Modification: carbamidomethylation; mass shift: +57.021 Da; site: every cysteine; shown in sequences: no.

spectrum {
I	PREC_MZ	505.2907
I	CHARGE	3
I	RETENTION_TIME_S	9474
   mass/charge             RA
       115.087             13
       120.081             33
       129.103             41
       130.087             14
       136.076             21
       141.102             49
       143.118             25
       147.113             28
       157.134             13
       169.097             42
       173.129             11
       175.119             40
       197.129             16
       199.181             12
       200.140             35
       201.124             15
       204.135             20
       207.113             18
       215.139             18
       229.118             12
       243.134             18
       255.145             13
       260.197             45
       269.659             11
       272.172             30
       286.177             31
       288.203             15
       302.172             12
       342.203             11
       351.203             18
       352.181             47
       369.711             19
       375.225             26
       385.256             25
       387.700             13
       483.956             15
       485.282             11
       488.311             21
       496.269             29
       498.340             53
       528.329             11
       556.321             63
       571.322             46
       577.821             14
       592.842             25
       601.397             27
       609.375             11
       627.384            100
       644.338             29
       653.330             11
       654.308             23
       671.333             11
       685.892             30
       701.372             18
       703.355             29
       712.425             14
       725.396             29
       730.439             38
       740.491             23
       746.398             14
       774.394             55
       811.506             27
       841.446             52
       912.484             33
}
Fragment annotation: 175.119 (y1 +R) | 272.172 (y2 +P) | 385.256 (y3 +L) | 498.340 (y4 +L) | 627.384 (y5 +E) | 811.506 (y7 +AL) | 485.282 (b5) | 556.321 (b6 +A) | 703.355 (b7 +M[Oxidation]) | 352.181 (b7²⁺) | 774.394 (b8 +A) | 387.700 (b8²⁺) | 255.145 (y2-NH3) | 609.375 (y5-H2O) | 269.659 (b6-H2O²⁺) | 528.329 (a6) | 746.398 (a8) | 483.956 (parent-CH4SO³⁺)
Sequence: RGALSAM[Oxidation]ALELLPR (very high)
Elemental formula: C65H116N20O19S | Calculated mass: 1512.8446 Da | Precursor mass error: +3.7 ppm | Share of listed intensity explained: 34% | Neutral mass: 1512.850 Da | Order taken from the database: R1-S5

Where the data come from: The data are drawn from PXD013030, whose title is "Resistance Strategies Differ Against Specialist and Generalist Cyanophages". Experimental condition: organism: Synechococcus; treatment: cyanophage infection. The digestion used trypsin. Instrument = Q Exactive; fragmentation = HCD.